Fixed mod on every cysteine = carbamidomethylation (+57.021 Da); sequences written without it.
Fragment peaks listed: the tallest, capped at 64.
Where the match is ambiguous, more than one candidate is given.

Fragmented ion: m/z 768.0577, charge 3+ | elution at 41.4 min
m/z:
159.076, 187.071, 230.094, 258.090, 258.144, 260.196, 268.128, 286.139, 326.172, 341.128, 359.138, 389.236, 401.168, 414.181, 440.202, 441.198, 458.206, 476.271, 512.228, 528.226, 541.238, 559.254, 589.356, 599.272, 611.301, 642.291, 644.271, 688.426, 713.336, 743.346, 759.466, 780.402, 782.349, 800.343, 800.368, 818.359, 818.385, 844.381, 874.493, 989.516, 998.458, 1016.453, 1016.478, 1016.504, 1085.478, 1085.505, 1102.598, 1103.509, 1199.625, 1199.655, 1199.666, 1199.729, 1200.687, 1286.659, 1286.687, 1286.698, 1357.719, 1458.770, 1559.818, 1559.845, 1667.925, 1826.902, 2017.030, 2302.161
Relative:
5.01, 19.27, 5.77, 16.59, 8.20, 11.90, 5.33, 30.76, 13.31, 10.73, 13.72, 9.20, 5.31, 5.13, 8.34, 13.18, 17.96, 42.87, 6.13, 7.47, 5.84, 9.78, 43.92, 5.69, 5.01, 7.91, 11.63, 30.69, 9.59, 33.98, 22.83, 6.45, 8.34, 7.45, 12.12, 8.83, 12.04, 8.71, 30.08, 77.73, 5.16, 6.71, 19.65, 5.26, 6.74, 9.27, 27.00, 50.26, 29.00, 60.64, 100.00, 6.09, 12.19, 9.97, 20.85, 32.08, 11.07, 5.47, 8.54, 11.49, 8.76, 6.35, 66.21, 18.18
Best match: GEVPCTVTTASPLDDAVLSELK
Estimated probability: 99%
Lower-ranked matches: -
Formula: C98H164N24O37S
Calculated mass: 2301.1410 Da
Precursor error: +4.5 ppm
Cleavages seen: 17 of 21
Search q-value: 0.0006
Source protein: ATP synthase peripheral stalk subunit OSCP, mitochondrial (Atp5po, Q9DB20)
Residues: 137-158
Taxon: Mus musculus
Order not shown by the fragments: G1-E2, P4-T6, L21-K22
Peak labels: 159.076 (a2), 187.071 (b2), 230.094 (PC-CO internal), 258.090 (PC internal), 258.144 (a3), 260.196 (y2), 268.128 (b3-H2O), 286.139 (b3), 326.172 (EVP internal), 341.128 (PCT-H2O internal), 359.138 (PCT internal), 389.236 (y3), 401.168 (DDAV internal), 441.198 (PLDD internal), 458.206 (VPCT internal), 476.271 (y4), 559.254 (PCTVT internal), 589.356 (y5), 611.301 (PLDDAV internal), 644.271 (b6), 688.426 (y6), 743.346 (b7), 759.466 (y7), 780.402 (y15^2), 844.381 (b8), 874.493 (y8), 989.516 (y9), 998.458 (b10-H2O), 1016.478 (b10), 1085.505 (b11-H2O), 1102.598 (y10), 1103.509 (b11), 1199.655 (y11), 1286.687 (y12), 1357.719 (y13), 1458.770 (y14), 1559.818 (y15), 1826.902 (b18), 2017.030 (y19), 2302.161 (parent)

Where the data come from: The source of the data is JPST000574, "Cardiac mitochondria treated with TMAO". Sample species: Mus musculus. Protein cleavage by trypsin. Analysis was carried out on TripleTOF 5600.